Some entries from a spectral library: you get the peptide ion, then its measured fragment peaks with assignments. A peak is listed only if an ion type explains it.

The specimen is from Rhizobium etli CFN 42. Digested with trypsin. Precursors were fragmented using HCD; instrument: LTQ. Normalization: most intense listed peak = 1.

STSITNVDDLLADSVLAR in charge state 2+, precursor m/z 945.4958
```
171.077	0.05 b2-H2O+
173.129	0.07 SI-CO internal
175.120	0.15 y1+
189.088	0.05 b2+
201.124	0.04 SI internal
215.140	0.03 IT internal
216.098	0.05 TN internal
246.157	0.07 y2+
258.109	0.31 b3-H2O+
276.120	0.06 b3+
284.161	0.05 TSI-H2O internal
302.172	0.04 TSI internal
315.167	0.03 TNV internal
359.241	0.08 y3+
371.194	0.11 b4-H2O+
458.310	0.03 y4+
472.241	0.04 b5-H2O+
490.252	0.05 b5+
545.342	0.27 y5+
587.270	0.03 b6-NH3+
660.370	0.13 y6+
686.339	0.04 b7-NH3+
703.364	0.05 b7+
731.407	0.36 y7+
844.491	0.31 y8+
957.576	0.23 y9+
1072.604	0.26 y10+
1169.624	0.04 y11-H2O+
1187.630	1.00 y11+
1286.700	0.31 y12+
1383.717	0.04 y13-NH3+
1400.744	0.34 y13+
1484.769	0.04 y14-NH3+
1501.791	0.49 y14+
```
Chance of being right: 99%

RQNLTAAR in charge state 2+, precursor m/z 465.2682
```
112.087	0.04 imm R-NH3
157.109	0.12 y1-H2O+
158.093	0.11 y1-NH3+
175.120	0.40 y1+
229.130	0.10 y2-NH3+
246.157	0.02 y2+
268.141	0.02 b2-NH3+
285.167	0.02 b2+
298.170	0.06 b5-H2O++
300.168	0.05 y3-NH3+
307.176	0.02 b5++
317.194	0.02 y3+
333.689	0.05 b6-H2O++
378.213	0.02 b7++
399.211	0.03 b3+
401.216	0.02 y4-NH3+
418.242	0.04 y4+
456.264	0.08 p-H2O++
456.755	1.00 p-NH3++
484.302	0.03 a4+
512.296	0.05 b4+
531.327	0.04 y5+
595.333	0.04 b5-H2O+
596.316	0.02 b5-NH3+
613.344	0.09 b5+
628.345	0.03 y6-NH3+
645.370	0.12 y6+
656.386	0.06 a6+
667.354	0.05 b6-NH3+
684.381	0.21 b6+
727.423	0.20 a7+
738.392	0.06 b7-NH3+
755.418	0.29 b7+
773.429	0.30 y7+
```
Chance of being right: 99%

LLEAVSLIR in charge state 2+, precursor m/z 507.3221
```
171.113	0.01 AV internal
175.119	0.11 y1+
183.077	0.01 EA-H2O internal
199.181	0.58 a2+
201.087	0.02 EA internal
201.124	0.03 SL internal
215.139	0.03 LE-CO internal
227.176	0.26 b2+
243.135	0.05 LE internal
271.177	0.01 y2-NH3+
282.146	0.01 EAV-H2O internal
288.204	0.04 y2+
300.156	0.01 EAV internal
314.172	0.03 LEA internal
356.219	0.05 b3+
401.288	0.03 y3+
413.241	0.02 LEAV internal
427.256	0.03 b4+
488.320	0.22 y4+
587.389	0.18 y5+
658.426	0.37 y6+
769.459	0.06 y7-H2O+
787.469	1.00 y7+
900.553	0.14 y8+
```
Chance of being right: 99%

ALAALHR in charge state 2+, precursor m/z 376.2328
```
110.072	0.06 imm H
112.087	0.02 imm R-NH3
115.087	0.07 AA-CO internal
143.082	0.02 AA internal
157.134	0.72 a2+
158.093	0.09 y1-NH3+
175.119	0.49 y1+
185.129	0.28 b2+
248.654	0.07 y4++
256.166	0.09 b3+
284.173	0.09 y5++
295.152	0.07 y2-NH3+
312.178	0.12 y2+
322.188	0.25 ALH internal
340.715	0.02 y6++
393.225	0.04 AALH internal
408.236	0.03 y3-NH3+
425.263	0.18 y3+
479.273	0.02 y4-NH3+
496.300	0.35 y4+
550.311	0.08 y5-NH3+
567.337	1.00 y5+
680.422	0.04 y6+
```
Chance of being right: 95%